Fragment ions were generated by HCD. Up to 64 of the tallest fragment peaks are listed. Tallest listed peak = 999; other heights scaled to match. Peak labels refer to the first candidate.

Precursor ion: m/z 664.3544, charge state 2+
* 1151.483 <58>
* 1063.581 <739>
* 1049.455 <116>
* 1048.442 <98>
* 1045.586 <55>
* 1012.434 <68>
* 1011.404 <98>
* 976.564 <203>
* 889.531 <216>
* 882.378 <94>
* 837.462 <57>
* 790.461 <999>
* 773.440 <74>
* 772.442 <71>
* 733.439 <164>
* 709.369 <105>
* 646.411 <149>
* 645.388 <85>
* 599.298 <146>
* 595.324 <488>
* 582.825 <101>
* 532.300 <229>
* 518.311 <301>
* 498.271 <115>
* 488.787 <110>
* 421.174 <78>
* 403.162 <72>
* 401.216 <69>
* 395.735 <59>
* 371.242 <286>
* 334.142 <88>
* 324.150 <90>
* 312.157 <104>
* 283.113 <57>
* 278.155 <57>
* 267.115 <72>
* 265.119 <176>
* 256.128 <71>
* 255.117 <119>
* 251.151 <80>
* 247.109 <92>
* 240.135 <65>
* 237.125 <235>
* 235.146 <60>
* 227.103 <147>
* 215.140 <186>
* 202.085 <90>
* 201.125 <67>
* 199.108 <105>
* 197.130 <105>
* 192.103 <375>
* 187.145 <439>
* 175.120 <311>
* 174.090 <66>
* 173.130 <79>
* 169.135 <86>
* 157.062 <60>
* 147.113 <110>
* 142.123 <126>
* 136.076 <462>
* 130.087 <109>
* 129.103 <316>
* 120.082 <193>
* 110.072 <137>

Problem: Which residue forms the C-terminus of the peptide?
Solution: Arginine, i.e. R.

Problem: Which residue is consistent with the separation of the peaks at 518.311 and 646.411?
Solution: The peaks are 128.100 apart, matching lysine (K) with residue mass 128.095.

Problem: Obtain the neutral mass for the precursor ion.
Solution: 1326.694 Da = 2 × (m/z − 1.00728).

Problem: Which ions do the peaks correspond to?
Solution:
m/z 175.120: y1 +R
m/z 371.242: y3 +PV
m/z 518.311: y4 +F
m/z 646.411: y5 +K
m/z 733.439: y6 +S
m/z 790.461: y7 +G
m/z 395.735: y7^2
m/z 889.531: y8 +V
m/z 976.564: y9 +S
m/z 488.787: y9^2
m/z 532.300: y10^2 +S
m/z 582.825: y11^2 +T
m/z 265.119: b2 +YT
m/z 773.440: y7-NH3
m/z 1045.586: y10-H2O
m/z 247.109: b2-H2O
m/z 334.142: b3-H2O
m/z 421.174: b4-H2O
m/z 237.125: a2
m/z 169.135: int. PV-CO
m/z 197.130: int. PV
m/z 120.082: immonium F
m/z 136.076: immonium Y

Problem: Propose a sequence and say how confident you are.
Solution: YTSSVGSKFPVR
How sure: firm
Not ruled out: none found